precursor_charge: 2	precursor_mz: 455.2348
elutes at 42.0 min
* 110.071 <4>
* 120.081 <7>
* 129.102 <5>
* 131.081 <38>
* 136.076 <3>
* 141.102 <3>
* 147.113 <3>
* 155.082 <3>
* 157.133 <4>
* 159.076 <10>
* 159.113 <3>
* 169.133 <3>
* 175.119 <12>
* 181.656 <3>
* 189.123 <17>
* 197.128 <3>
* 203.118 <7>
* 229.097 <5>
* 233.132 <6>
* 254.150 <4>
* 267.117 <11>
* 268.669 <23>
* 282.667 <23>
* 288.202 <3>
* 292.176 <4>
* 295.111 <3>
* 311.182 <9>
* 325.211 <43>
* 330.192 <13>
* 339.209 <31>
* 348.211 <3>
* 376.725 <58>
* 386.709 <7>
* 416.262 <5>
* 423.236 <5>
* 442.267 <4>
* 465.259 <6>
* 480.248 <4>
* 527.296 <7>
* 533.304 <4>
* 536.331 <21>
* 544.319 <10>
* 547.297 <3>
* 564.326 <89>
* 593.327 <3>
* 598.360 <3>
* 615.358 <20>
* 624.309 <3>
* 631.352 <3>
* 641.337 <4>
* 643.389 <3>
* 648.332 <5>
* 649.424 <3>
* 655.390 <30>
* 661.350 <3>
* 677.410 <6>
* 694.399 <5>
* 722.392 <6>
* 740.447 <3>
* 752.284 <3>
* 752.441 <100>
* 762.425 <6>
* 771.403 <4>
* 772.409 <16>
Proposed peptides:
- M[+15.9949]FAQQLR (90%)
Modified residues: oxidation on M1 | Chemical formula: C39H64N12O11S | Explained intensity: 12% | Cleavages seen: 6 of 6 | From protein: Low molecular weight protein-tyrosine phosphatase A (ptpA, P9WIA1) | Neutral mass: 908.455 Da | Order taken from the database: none
Peak identities: y1+ at 175.119; y2+ at 288.202; y3+ at 416.262; y4+ at 544.319; y5+ at 615.358; y6+ at 762.425; b2+ at 295.111; y4-NH3+ at 527.296; a2+ at 267.117; parent-CH4SO++ at 423.236; immonium F at 120.081
Likely interfering peptide: SAPGRPGVLG, 2+, precursor 455.76. Ions: b2+ at 159.076; y2+ at 189.123; y5+ at 442.267; y7+ at 655.390; b8+ at 722.392; y8+ at 752.441

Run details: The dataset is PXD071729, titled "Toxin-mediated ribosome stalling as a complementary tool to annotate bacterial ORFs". The sample derives from Mycobacterium tuberculosis H37Rv. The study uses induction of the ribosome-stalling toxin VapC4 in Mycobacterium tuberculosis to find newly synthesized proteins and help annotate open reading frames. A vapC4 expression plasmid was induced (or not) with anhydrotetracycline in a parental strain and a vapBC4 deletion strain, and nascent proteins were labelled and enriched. Proteolysis was carried out with trypsin. For these measurements the instrument was Orbitrap Eclipse.